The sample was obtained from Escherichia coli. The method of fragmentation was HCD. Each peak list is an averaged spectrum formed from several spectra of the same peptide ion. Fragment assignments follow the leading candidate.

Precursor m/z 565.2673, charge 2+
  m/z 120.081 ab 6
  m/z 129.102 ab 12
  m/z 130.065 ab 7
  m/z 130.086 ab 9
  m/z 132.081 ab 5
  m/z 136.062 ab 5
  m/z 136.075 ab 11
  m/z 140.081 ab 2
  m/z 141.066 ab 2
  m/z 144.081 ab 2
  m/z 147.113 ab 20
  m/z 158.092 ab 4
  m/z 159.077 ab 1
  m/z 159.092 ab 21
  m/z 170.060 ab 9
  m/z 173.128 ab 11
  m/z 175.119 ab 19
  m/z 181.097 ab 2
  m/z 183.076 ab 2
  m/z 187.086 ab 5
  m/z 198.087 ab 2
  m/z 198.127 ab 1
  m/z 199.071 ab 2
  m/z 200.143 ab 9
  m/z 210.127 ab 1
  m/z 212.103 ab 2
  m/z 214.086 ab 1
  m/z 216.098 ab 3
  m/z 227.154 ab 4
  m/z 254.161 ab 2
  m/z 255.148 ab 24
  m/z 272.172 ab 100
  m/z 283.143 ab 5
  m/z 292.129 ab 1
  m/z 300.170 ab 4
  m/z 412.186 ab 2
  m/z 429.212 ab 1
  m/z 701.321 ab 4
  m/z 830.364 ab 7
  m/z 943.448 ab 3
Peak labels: y1 +R 175.12, y2 +P 272.17, y6 701.32, y7 +E 830.36, y8 +L 943.45, b2 +WL 300.17, b3 +E 429.21, y1-17 158.09, y2-18 254.16, y2-17 255.15, imm W 159.09
Top hit: WLEAENDPR [firm, 99%]
Intensity explained: 57%
Bond coverage: 5 of 8
From protein: Formate hydrogenlyase subunit 7 (hycG, P16433)
Location: 229-237
Organism: Escherichia coli
Residues whose order the peaks leave open: A4-D7